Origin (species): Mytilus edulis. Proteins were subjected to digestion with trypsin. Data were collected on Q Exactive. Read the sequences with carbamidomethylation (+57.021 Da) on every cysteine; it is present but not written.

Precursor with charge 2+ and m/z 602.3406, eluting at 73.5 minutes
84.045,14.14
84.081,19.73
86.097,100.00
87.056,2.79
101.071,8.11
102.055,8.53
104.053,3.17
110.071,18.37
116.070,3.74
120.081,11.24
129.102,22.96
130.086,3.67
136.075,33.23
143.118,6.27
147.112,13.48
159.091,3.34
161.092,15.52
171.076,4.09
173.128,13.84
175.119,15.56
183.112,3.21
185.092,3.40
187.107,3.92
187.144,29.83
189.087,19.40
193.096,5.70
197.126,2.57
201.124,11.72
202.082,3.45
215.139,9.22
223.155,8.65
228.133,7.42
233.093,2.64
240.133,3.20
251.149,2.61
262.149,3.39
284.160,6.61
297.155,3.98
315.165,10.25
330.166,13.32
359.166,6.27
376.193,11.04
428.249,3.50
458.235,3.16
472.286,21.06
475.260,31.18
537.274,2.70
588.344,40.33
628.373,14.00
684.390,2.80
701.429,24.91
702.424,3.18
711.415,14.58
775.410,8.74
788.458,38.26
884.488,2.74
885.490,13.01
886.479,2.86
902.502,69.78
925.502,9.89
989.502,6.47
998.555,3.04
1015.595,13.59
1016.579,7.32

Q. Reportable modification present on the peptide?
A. The answer is no.

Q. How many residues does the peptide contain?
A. 11 amino acid residues.

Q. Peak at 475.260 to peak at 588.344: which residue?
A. Difference 113.084, in line with leucine or isoleucine (L/I) (residue mass 113.084).

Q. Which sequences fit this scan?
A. TSINSLLVNSR (prob. 99%)

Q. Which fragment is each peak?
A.
86.097	imm(L/I)
87.056	imm(N)
161.092	a2
171.076	b2-H2O
173.128	internal-SI-CO
175.119	y1
183.112	internal-SI-H2O
189.087	b2
201.124	internal-SI
202.082	internal-NS
228.133	internal-IN
262.149	y2
284.160	b3-H2O
297.155	internal-SIN-H2O
315.165	internal-SIN
359.166	y3-NH3
376.193	y3
428.249	internal-INSL
458.235	y4-NH3
475.260	y4
588.344	y5
701.429	y6
788.458	y7
884.488	y8-H2O
902.502	y8
925.502	b9-NH3
998.555	y9-NH3
1015.595	y9

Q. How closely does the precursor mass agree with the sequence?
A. The theoretical m/z is 602.3382, which gives an error of +3.9 ppm.

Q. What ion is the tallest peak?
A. Ion imm(L/I) is the peak at m/z 86.097: the immonium ion of leucine or isoleucine.

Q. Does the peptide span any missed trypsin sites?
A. No missed cleavages.

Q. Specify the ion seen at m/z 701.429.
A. Peak at m/z 701.429, assigned y6: the last 6 residues (LLVNSR), charge 1+.